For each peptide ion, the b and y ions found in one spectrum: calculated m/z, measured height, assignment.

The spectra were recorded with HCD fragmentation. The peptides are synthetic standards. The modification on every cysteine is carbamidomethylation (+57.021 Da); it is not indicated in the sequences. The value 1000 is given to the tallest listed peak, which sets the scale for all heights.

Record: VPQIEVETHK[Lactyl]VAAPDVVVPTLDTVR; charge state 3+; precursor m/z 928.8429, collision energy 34
175.119 / 119 = y1
197.128 / 92 = b2
274.187 / 19 = y2
325.187 / 90 = b3
375.235 / 157 = y3
401.227 / 70 = y7^2
438.271 / 47 = b4
490.262 / 32 = y4
517.269 / 20 = b9^2
567.314 / 78 = b5
617.327 / 366 = b10^2
666.382 / 36 = b6
666.862 / 127 = b11^2
702.380 / 168 = b12^2
704.394 / 50 = y6
737.899 / 48 = b13^2
786.425 / 10 = b14^2
795.425 / 42 = b7
801.446 / 1000 = y7
843.938 / 45 = b15^2
893.473 / 16 = b16^2
896.472 / 38 = b8
900.515 / 348 = y8
999.583 / 264 = y9
1033.531 / 71 = b9
1098.652 / 171 = y10
1174.129 / 10 = y21^2
1205.647 / 22 = b22^2
1213.679 / 90 = y11
1230.671 / 18 = y22^2
1233.647 / 120 = b10
1294.700 / 13 = y23^2
1305.705 / 33 = b24^2
1310.731 / 777 = y12
1332.716 / 89 = b11
1381.769 / 153 = y13
1403.753 / 104 = b12
1452.806 / 205 = y14
1474.790 / 150 = b13
1551.874 / 76 = y15
1751.990 / 19 = y16

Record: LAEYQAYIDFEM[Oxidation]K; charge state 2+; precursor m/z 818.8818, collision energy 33
147.113 / 150 = y1
185.128 / 1000 = b2
294.148 / 342 = y2
314.171 / 590 = b3
423.191 / 107 = y3
477.234 / 60 = b4
570.259 / 290 = y4
605.293 / 43 = b5
676.330 / 66 = b6
685.286 / 307 = y5
798.370 / 296 = y6
839.393 / 32 = b7
961.434 / 342 = y7
1032.471 / 429 = y8
1160.529 / 93 = y9
1323.593 / 83 = y10
1452.635 / 46 = y11

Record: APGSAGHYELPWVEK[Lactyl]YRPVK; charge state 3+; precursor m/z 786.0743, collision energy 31
147.113 / 800 = y1
169.097 / 273 = b2
226.119 / 292 = b3
246.181 / 21 = y2
289.638 / 31 = b7^2
313.151 / 154 = b4
343.234 / 647 = y3
384.188 / 265 = b5
431.761 / 58 = y6^2
435.691 / 92 = b9^2
492.233 / 93 = b10^2
496.282 / 223 = y7^2
499.335 / 117 = y4
540.759 / 216 = b11^2
545.816 / 426 = y8^2
578.268 / 110 = b7
633.799 / 61 = b12^2
662.398 / 507 = y5
683.333 / 148 = b13^2
687.382 / 812 = y10^2
743.924 / 92 = y11^2
862.515 / 346 = y6
870.374 / 293 = b9
889.977 / 129 = y13^2
958.507 / 171 = y14^2
983.458 / 511 = b10
991.557 / 1000 = y7
1007.495 / 148 = b17^2
1022.536 / 49 = y16^2
1066.052 / 311 = y17^2
1090.625 / 465 = y8
1094.563 / 264 = y18^2
1105.555 / 101 = b19^2
1143.089 / 19 = y19^2
1266.590 / 173 = b12
1276.705 / 98 = y9
1365.659 / 14 = b13
1373.758 / 361 = y10
1486.842 / 31 = y11
1778.948 / 49 = y13

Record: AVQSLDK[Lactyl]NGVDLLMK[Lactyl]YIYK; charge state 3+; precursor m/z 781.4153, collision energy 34
147.113 / 267 = y1
171.113 / 289 = b2
299.171 / 247 = b3
310.176 / 633 = y2
386.203 / 102 = b4
423.260 / 272 = y3
459.244 / 73 = y6^2
493.251 / 31 = b9^2
499.287 / 62 = b5
515.786 / 32 = y7^2
586.324 / 436 = y4
600.299 / 57 = b11^2
614.314 / 86 = b6
656.841 / 25 = b12^2
786.440 / 544 = y5
814.430 / 116 = b7
917.480 / 1000 = y6
928.473 / 63 = b8
985.495 / 195 = b9
1030.564 / 441 = y7
1084.563 / 55 = b10
1086.567 / 19 = y17^2
1143.648 / 146 = y8
1199.590 / 175 = b11
1258.675 / 414 = y9
1312.674 / 49 = b12
1357.744 / 41 = y10
1414.765 / 49 = y11
1425.758 / 17 = b13
1528.808 / 28 = y12
1556.799 / 16 = b14